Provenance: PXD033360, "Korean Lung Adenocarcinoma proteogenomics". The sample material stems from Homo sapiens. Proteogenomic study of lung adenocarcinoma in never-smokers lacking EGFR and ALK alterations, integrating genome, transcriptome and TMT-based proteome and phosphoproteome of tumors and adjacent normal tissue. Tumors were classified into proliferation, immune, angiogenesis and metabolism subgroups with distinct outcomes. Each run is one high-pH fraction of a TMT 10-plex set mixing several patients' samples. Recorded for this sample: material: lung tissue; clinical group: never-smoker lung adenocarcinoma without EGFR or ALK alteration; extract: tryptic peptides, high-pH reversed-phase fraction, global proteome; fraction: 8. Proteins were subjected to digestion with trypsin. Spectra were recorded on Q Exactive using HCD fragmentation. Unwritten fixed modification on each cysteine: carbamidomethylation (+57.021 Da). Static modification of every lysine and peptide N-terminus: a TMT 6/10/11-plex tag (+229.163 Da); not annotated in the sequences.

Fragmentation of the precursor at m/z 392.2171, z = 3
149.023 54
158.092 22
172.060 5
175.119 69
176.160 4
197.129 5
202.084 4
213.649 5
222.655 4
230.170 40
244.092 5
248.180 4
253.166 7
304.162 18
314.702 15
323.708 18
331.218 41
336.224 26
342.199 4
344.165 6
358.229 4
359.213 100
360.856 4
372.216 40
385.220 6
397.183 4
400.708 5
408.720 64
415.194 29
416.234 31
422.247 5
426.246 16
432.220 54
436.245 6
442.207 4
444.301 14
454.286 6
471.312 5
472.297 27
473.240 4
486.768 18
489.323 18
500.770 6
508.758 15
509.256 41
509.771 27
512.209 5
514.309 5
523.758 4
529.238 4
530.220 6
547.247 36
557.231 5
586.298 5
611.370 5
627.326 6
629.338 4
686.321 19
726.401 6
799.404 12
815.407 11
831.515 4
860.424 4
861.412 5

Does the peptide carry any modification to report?
No reportable modification.

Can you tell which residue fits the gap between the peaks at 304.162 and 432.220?
Delta = 128.058; match: glutamine (Q) (residue mass 128.059).

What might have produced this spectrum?
EIRDQER 0.99

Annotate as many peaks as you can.
y1 175.119
y2 304.162
y3 432.220
y4 547.247
y6^2 408.720
b1 359.213
b2 472.297
b3^2 314.702
b4^2 372.216
b5^2 436.245
b6^2 500.770
y1-NH3 158.092
y3-NH3 415.194
y4-H2O 529.238
y4-NH3 530.220
y5-NH3 686.321
y6-NH3 799.404
b2-H2O 454.286
b3-NH3 611.370
b4-NH3 726.401
a1 331.218
a2 444.301
DQ internal 244.092
IRD internal 385.220
tag ion 230.170